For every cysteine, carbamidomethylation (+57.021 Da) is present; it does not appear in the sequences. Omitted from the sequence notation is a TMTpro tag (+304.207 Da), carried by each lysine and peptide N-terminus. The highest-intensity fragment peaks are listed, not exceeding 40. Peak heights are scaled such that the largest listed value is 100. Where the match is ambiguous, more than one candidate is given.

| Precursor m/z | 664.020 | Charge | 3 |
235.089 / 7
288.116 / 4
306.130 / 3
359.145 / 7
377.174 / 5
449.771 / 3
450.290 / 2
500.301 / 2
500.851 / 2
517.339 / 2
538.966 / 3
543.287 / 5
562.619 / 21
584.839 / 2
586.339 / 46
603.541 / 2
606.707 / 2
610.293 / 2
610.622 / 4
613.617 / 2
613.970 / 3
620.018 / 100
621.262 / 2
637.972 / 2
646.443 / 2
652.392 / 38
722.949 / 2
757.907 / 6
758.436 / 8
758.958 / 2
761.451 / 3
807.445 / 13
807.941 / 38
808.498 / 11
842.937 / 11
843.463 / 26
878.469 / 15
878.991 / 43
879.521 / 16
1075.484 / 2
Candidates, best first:
* VFPIHTTVDEAVAATD - tentative, 45%
* VFPIHTSVEEAVAATD - tentative, 45%
Peak assignments, assuming the first:
235.089	y2
288.116	y3-H2O
306.130	y3
359.145	y4-H2O
377.174	y4
449.771	b5^2
500.301	b6^2
757.907	b11^2
807.445	b12^2
842.937	b13^2
878.469	b14^2

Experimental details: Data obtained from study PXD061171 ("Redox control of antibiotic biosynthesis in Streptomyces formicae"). Source organism: Streptomyces formicae. Sample conditions: material: whole-cell biomass; medium: SFM agar; time: 5 days growth. The proteins underwent trypsin digestion. The peptide ions were fragmented by CID; the mass spectrometer was Orbitrap Eclipse.